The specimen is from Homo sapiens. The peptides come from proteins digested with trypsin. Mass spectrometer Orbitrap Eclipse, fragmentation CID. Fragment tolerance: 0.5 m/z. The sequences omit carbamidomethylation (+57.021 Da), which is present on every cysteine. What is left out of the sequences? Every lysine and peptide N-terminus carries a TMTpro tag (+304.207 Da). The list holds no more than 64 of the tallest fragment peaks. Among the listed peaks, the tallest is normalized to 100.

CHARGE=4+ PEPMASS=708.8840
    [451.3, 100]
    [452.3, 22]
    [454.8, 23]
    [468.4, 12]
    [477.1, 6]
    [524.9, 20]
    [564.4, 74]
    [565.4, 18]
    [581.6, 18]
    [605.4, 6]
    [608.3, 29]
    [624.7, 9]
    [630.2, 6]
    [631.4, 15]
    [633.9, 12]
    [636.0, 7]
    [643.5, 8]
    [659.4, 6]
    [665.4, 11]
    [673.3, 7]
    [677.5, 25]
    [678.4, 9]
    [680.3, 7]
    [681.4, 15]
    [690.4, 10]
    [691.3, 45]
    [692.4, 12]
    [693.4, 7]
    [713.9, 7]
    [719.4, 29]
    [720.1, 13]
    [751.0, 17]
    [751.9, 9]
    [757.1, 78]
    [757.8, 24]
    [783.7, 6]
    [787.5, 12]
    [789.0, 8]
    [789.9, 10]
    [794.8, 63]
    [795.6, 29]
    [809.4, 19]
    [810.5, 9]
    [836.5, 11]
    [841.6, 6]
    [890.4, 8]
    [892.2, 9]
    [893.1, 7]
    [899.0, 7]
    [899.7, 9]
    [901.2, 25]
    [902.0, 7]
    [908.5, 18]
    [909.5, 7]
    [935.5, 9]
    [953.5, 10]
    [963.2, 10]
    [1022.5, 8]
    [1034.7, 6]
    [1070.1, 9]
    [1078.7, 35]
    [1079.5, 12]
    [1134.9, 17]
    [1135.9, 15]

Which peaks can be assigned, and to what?
451.3 y1+ | 564.4 y2+ | 677.5 y3+ | 841.6 y11++ | 899.0 y12++ | 963.2 y13++ | 680.3 b3+ | 809.4 b4+ | 908.5 b5+ | 787.5 b10++ | 901.2 b12++ | 1022.5 b14++ | 1078.7 b15++ | 659.4 y3-H2O+ | 452.3 y1+ isotope | 565.4 y2+ isotope | 678.4 y3+ isotope | 810.5 b4+ isotope | 909.5 b5+ isotope

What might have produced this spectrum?
VFEEVQDDFCNIQNILLK - near certain, 99%